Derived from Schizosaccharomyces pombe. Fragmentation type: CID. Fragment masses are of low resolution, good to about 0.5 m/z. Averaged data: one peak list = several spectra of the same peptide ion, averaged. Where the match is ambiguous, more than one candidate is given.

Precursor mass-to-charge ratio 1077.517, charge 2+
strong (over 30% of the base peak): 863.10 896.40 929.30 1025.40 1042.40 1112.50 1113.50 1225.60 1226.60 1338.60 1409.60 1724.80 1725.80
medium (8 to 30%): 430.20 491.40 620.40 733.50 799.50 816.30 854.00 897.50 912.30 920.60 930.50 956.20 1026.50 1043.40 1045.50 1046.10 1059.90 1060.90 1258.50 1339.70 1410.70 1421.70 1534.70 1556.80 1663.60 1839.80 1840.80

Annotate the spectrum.
y5 at 491.40; y6 +E at 620.40; y7 +L at 733.50; y8 +Y at 896.40; y9 +E at 1025.40; y10 +S at 1112.50; y11 +L at 1225.60; y12 +I at 1338.60; y13 +A at 1409.60; y14 +M[Oxidation] at 1556.80; y16 +PA at 1724.80; y16++ at 863.10; y17 +D at 1839.80; y17++ at 920.60; y18++ +A at 956.20; b4 at 430.20; b8 at 816.30; b9 +I at 929.30; b10 +L at 1042.40; b12 +SE at 1258.50; b13 +Y at 1421.70; b14 +L at 1534.70; b15 +E at 1663.60; y16-H2O++ at 854.00; b9-NH3 at 912.30; y8 iso1 at 897.50; y9 iso1 at 1026.50; b10 iso1 at 1043.40; y10 iso1 at 1113.50; y11 iso1 at 1226.60; y12 iso1 at 1339.70; y13 iso1 at 1410.70; y16 iso1 at 1725.80; y17 iso1 at 1840.80

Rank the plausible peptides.
NEADPAM[Oxidation]AILSEYLETGSVK
How sure: 0.99

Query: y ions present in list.
y5, y6, y7, y8, y9, y10, y11, y12, y13, y14, y16, y17 and y18.

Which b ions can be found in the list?
b4, b8, b9, b10, b12, b13, b14 and b15.